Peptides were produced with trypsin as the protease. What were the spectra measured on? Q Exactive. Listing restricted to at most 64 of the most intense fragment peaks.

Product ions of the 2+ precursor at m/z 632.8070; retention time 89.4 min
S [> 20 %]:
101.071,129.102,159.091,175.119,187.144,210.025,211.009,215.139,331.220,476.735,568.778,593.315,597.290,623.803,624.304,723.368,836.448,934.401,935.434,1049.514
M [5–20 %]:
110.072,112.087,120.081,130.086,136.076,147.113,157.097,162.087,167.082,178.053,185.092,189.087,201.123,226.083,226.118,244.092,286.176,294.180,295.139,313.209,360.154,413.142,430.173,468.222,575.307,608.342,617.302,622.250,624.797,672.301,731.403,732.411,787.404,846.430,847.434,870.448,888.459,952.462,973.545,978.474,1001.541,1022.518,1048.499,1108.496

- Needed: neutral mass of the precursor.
  Computed: 1263.599 Da. Method: (m/z − 1.00728) × 2.

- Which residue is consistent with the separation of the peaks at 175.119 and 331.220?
  Measured gap 156.101 versus residue mass 156.101: a match to arginine (R).

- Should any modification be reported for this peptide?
  No.

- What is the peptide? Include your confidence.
  AGPSPFDFDRR 0.99

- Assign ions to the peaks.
  175.119: y1+, 331.220: y2+, 593.315: y4+, 952.462: y7+, 476.735: y7++, 568.778: y9++, 597.290: y10++, 226.118: b3+, 672.301: b7+, 934.401: b9+, 313.209: y2-H2O+, 575.307: y4-H2O+, 935.434: y7-NH3+, 468.222: y7-NH3++, 295.139: b4-H2O+, 101.071: a2+, 623.803: p-H2O++, 360.154: internal PFD, 622.250: internal PFDFD, 112.087: imm R-NH3, 120.081: imm F

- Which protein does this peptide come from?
  IP13321p (Dmel\CG15784, Q9W4C1), residues 240 to 250; number of other genes with the same peptide: 1.

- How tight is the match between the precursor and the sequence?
  A theoretical m/z of 632.8071 puts the error at -0.1 ppm.

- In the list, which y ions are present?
  y1, y2, y4, y7, y9 and y10.